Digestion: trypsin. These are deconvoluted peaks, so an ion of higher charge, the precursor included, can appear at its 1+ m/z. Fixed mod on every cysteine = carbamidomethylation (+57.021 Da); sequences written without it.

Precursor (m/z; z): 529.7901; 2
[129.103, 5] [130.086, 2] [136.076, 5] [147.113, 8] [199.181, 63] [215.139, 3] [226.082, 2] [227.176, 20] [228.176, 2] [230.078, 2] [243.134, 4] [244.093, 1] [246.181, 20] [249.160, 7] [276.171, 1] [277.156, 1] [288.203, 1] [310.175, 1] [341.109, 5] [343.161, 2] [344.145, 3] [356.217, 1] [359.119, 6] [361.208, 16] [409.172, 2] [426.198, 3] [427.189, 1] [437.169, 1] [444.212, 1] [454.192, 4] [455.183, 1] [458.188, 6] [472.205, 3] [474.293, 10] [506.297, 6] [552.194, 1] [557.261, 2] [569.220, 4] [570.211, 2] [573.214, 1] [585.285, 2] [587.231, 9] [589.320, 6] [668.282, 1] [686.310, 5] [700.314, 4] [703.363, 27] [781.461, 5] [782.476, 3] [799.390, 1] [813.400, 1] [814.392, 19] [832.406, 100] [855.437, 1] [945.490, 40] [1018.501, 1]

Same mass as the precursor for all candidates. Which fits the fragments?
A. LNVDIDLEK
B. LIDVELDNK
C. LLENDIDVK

C - LLENDIDVK. In terms of matched b and y ions, the counts are 2 for A, 4 for B and 12 for C.

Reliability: 99%
Annotation: y_7 at 832.406, a_2 at 199.181, y_8 at 945.490, y_6 at 703.363, y_2 at 246.181, b_2 at 227.176, y_7-18 at 814.392, y_3 at 361.208, y_4 at 474.293, y_1 at 147.113, y_5 at 589.320, int(NDID) at 458.188, int(END) at 359.119, int(END-18) at 341.109, y_1-18 at 129.103, int(LE) at 243.134, int(LEND) at 472.205, int(LE-28) at 215.139, int(DID) at 344.145, int(NDI) at 343.161, b_5 at 585.285, y_1-17 at 130.086, int(ND) at 230.078, int(EN-18) at 226.082, b_7 at 813.400, int(EN) at 244.093, b_3 at 356.217